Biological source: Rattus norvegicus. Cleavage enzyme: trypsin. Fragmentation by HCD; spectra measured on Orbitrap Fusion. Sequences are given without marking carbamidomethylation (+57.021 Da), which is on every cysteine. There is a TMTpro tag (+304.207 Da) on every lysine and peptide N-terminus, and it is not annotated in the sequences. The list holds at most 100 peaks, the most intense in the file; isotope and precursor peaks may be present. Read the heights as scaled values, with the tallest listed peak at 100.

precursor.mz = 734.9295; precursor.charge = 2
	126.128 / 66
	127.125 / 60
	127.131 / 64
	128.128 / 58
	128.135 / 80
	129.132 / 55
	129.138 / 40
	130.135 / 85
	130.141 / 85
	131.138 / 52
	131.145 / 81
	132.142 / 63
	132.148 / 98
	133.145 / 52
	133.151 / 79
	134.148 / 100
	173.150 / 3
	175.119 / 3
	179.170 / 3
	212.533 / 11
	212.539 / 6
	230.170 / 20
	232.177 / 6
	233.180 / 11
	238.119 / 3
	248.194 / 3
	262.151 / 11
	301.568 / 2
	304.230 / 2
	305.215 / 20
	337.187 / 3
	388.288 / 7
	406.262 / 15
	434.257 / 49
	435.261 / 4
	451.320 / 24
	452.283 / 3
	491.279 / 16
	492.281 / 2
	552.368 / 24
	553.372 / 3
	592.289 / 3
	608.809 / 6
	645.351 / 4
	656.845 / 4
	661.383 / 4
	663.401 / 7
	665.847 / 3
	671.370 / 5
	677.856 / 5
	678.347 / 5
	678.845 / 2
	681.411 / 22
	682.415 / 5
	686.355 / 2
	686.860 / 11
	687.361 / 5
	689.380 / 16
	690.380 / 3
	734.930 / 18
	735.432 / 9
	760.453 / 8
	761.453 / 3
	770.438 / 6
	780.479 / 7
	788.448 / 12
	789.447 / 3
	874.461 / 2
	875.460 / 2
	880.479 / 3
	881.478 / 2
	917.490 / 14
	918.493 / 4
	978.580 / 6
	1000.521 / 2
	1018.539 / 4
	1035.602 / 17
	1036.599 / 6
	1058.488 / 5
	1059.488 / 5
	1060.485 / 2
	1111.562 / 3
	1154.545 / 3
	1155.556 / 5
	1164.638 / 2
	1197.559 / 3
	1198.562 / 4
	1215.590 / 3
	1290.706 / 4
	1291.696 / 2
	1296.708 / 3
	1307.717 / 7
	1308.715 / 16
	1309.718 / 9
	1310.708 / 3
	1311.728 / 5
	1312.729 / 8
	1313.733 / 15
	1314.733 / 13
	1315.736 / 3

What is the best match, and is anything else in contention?
EGPTVETK (confidence 99%)

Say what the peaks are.
reporter ion	134.148
reporter ion	132.148
reporter ion	130.141
reporter ion	130.135
reporter ion	131.145
reporter ion	128.135
reporter ion	133.151
reporter ion	126.128
reporter ion	127.131
reporter ion	132.142
reporter ion	127.125
reporter ion	128.128
reporter ion	129.132
reporter ion	133.145
reporter ion	131.138
b1	434.257
reporter ion	129.138
y2	552.368
y1	451.320
y3	681.411
cleaved tag	305.215
p++	734.930
y7	1035.602
b4	689.380
b2	491.279
a1	406.262
b6	917.490
b5	788.448
p++ isotope	735.432
a5	760.453
y4	780.479
y3-H2O	663.401
b5-H2O	770.438
y7 isotope	1036.599
y6	978.580
y3 isotope	682.415
b4-H2O	671.370
b7	1018.539
b6 isotope	918.493
a4	661.383
b1 isotope	435.261
y2 isotope	553.372
b5 isotope	789.447
b4 isotope	690.380
a5 isotope	761.453
b2 isotope	492.281
b7-H2O	1000.521